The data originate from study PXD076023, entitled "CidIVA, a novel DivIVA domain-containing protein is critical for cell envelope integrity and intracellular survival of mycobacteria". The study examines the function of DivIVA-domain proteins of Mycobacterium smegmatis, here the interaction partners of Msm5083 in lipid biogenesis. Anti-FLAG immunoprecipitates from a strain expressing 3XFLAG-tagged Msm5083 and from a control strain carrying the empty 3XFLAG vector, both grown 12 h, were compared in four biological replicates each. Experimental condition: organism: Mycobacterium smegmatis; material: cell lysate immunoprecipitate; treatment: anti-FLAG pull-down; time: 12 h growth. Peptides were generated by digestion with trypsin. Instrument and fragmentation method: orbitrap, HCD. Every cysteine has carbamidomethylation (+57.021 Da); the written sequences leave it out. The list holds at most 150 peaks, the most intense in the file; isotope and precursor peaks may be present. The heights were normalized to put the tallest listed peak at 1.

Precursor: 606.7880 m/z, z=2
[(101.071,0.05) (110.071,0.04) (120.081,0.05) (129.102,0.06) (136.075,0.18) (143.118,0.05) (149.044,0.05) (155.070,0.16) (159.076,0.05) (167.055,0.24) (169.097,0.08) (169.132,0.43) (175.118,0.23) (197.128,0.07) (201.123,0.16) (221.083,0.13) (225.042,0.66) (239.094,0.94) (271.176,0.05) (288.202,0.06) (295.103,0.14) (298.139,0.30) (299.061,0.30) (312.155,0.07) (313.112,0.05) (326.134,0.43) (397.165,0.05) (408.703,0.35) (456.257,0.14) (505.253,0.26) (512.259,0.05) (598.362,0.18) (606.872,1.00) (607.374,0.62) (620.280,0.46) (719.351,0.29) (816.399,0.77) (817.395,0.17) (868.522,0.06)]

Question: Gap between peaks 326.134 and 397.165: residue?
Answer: Difference 71.031, in line with alanine (A) (residue mass 71.037).

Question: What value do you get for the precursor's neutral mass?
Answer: Computed: 1211.561 Da. Method: (m/z − 1.00728) × 2.

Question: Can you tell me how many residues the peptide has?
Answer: A total of 11 residues.

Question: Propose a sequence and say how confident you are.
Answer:
* [Gln->pyro-Glu]-QDVAPVDGCIR | 99%

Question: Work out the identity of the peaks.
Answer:
101.071	imm(Q)
169.097	internal AP
169.132	internal PV-28
175.118	y1
197.128	internal PV
271.176	y2-17
288.202	y2
298.139	a3
312.155	internal PVD
326.134	b3
397.165	b4
408.703	y7^2
505.253	y4
620.280	y5
719.351	y6
816.399	y7
817.395	y7 isotope

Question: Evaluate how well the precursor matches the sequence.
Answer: With a calculated m/z of 606.7875, the error comes to +0.8 ppm.

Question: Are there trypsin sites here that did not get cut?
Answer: No.

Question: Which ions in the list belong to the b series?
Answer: b3 and b4.

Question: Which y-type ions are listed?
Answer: y1, y2, y4, y5, y6 and y7.